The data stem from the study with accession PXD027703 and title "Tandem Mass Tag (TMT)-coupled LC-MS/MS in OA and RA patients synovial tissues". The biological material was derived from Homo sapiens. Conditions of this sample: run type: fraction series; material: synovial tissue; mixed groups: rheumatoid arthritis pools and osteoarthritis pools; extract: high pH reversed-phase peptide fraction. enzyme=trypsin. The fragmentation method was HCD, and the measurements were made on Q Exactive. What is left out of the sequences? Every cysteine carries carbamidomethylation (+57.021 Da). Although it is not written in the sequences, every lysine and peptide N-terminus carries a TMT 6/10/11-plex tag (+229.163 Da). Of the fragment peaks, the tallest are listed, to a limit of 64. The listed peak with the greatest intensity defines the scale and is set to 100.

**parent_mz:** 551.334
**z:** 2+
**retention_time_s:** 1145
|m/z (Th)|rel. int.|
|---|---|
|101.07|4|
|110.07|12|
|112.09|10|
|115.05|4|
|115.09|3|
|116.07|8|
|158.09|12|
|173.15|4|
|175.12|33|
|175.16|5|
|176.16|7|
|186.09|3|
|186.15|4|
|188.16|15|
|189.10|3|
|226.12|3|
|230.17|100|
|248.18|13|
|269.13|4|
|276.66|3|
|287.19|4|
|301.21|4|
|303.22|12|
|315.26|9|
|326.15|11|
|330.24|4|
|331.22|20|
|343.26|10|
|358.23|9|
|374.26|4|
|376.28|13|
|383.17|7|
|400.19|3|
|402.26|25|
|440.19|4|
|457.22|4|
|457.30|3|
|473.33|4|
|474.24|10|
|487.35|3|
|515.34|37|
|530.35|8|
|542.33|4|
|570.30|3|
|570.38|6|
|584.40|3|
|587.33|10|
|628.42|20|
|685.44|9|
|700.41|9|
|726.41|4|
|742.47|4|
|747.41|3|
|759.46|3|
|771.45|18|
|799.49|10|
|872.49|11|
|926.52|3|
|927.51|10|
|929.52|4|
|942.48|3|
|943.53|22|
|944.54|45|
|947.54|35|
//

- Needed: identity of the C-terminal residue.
  R (arginine).

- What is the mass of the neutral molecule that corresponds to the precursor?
  Applying (m/z − 1.00728) × 2 yields 1100.653 Da.

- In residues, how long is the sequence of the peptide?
  The peptide is 9 residues long.

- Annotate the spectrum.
  y1 +R 175.12; y5 474.24; y6 +L 587.33; y7 +L 700.41; y8 +A 771.45; b1 +T 331.22; b2 +A 402.26; b3 +L 515.34; b4 +L 628.42; b5 +G 685.44; b6 +G 742.47; b7 +G 799.49; y1-17 158.09; y4-17 400.19; y5-17 457.22; y6-17 570.30; a1 303.22; a2 374.26; a3 487.35; prec-18^2+ 542.33; imm(Q) 101.07; imm(R-17) 112.09; tag ion 230.17

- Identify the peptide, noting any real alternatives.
  TALLGGGQR [near certain]

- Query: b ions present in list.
  b1, b2, b3, b4, b5, b6 and b7.

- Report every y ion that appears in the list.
  y1, y5, y6, y7 and y8.

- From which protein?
  Propionyl-CoA carboxylase beta chain, mitochondrial (PCCB, P05166), residues 45 to 53.